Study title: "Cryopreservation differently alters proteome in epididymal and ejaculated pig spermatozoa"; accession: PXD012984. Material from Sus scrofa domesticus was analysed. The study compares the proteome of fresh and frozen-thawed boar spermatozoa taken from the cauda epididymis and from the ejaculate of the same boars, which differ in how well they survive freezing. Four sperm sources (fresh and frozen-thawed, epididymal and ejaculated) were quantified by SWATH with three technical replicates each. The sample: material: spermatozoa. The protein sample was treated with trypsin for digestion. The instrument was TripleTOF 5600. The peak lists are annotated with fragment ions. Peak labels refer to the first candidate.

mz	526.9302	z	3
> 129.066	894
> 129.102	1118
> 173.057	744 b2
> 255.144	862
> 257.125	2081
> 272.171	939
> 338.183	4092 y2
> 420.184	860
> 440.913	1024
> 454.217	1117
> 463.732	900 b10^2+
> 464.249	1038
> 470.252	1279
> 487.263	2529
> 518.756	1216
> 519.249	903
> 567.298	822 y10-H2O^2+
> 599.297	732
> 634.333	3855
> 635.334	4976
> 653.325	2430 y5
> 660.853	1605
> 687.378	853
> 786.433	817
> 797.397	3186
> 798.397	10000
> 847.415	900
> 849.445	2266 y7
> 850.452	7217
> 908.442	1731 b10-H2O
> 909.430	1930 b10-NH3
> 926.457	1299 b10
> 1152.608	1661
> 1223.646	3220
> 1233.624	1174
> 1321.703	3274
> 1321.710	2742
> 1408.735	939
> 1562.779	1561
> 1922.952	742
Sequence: GDSPASSKPVSIDYR [0.90]
Modifications: none; Molecular formula: C67H107N19O25; Mass error: +0.1 ppm; Explained intensity: 20%; Bonds covered: 4 of 14